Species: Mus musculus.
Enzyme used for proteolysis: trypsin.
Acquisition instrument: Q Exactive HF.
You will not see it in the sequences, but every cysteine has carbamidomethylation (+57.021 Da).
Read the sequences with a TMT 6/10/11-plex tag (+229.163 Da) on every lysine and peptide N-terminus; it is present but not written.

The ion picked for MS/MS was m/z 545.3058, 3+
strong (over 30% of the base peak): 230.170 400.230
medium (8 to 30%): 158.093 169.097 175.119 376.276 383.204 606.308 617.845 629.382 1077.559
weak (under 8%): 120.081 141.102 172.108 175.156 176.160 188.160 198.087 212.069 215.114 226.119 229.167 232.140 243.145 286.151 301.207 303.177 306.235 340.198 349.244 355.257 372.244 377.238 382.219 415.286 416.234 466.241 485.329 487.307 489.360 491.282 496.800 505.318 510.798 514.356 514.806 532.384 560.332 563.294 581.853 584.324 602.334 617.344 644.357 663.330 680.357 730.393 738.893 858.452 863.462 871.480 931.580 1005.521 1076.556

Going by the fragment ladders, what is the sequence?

The neutral mass is 1632.896 Da for the 3+ precursor at m/z 545.3058.

y ladder as read from the C-terminus, with water plus a proton (19.018) as the base:
y1 175.119: +156.101 = R
y2 232.140: +57.021 = G
y3 303.177: +71.037 = A
y4 400.230: +97.053 = P
Spacing between the final y ion and MH+: 1233.67 = a gap, left open

b series from the N-terminal end, starting value H+ (1.007):
b1 377.238: +376.231 = F with the terminal +229.16
b2 491.282: +114.044 = N
b3 606.308: +115.026 = D
b4 663.330: +57.022 = G

b 663.330 plus y 400.230 differs from the neutral mass plus two protons by 571.35 = a gap, left open

These singly charged ions give only part of the sequence: FNDG[571.35 Da]PAGR.

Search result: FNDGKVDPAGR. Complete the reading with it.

The gap of 571.35 is K[TMT6plex]VD, calculated 571.353.
The whole peptide comes to 1632.899 Da, against 1632.896 measured.

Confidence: very strong
Annotated peaks: imm F at 120.081; internal PA-CO at 141.102; y1-NH3 at 158.093; internal PA at 169.097; y1 at 175.119; y2-NH3 at 215.114; internal PAG at 226.119; tag ion at 230.170; y2 at 232.140; y3-NH3 at 286.151; y3 at 303.177; a1 at 349.244; b1 at 377.238; y4-H2O at 382.219; y4-NH3 at 383.204; y4 at 400.230; internal GK at 415.286; b2 at 491.282; b5++ at 510.798; internal GKV at 514.356; y8++ at 514.806; b6++ at 560.332; b3 at 606.308; b7++ at 617.845; internal DGKV at 629.382; internal NDGK at 644.357; b4 at 663.330